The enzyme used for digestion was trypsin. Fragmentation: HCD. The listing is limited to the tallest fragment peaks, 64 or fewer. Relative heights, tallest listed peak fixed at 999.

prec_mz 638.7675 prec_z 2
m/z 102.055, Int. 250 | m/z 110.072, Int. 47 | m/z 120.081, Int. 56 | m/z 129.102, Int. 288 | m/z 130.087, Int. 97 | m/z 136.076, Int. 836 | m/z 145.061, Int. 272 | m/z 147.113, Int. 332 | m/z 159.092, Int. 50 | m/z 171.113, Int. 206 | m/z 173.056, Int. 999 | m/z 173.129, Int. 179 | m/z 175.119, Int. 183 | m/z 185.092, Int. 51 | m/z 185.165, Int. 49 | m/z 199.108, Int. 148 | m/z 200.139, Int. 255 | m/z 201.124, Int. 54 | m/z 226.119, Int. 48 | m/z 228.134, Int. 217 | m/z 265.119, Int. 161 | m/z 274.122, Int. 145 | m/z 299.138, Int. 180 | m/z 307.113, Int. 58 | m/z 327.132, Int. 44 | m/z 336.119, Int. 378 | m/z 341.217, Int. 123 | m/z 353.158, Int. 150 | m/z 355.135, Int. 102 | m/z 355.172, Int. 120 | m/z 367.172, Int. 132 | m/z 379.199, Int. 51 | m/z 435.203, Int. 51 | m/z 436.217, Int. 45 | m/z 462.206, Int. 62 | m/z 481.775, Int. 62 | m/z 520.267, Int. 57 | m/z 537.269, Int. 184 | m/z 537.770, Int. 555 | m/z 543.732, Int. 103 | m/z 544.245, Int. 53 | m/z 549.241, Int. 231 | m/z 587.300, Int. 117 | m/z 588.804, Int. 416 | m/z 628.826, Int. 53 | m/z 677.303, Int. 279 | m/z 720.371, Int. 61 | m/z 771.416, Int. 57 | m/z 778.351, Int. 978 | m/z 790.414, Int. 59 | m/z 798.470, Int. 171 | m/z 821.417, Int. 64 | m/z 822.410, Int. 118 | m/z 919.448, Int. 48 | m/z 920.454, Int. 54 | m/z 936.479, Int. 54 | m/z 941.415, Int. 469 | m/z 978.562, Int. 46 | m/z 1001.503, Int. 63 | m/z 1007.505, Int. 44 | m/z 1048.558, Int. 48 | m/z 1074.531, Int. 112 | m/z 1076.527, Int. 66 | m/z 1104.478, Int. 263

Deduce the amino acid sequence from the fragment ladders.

Neutral precursor mass: 1275.520 Da, from m/z 638.7675 at charge 2+.

y series (read from the C-terminus; start 19.018, water plus a proton):
y1 175.119: +156.101 = R
y3 435.203: +260.084 = a gap, perhaps E + M
y4 549.241: +114.038 = N
y5 677.303: +128.062 = Q
y6 778.351: +101.048 = T
y7 941.415: +163.064 = Y
y8 1104.478: +163.063 = Y
Subtract the last y ion from the whole peptide (MH+): 172.05 = a gap, perhaps D + G

b ladder, read from the N-terminal end, beginning with a proton (1.007):
b ion 173.056: +172.049 = a gap, perhaps D + G
b ion 336.119: +163.063 = Y

The steps fix (172.049 Da)YYTQN(260.084 Da)R, where a mass stands for residues that they leave open.

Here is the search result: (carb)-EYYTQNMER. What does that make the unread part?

(carb)-E weighs 172.048, for the gap of 172.049.
ME weighs 260.083, for the gap of 260.084.
Calculated mass 1275.519 Da; observed 1275.520 Da.

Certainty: 99%
Matched peaks: imm. E at 102.055 | imm. Y at 136.076 | a1 at 145.061 | b1 at 173.056 | y1 at 175.119 | YT internal at 265.119 | YY-CO internal at 299.138 | YY internal at 327.132 | b2 at 336.119 | y3 at 435.203 | y7-H2O^2 at 462.206 | y8-H2O^2 at 543.732 | y4 at 549.241 | y5 at 677.303 | y6 at 778.351 | y7 at 941.415 | y8 at 1104.478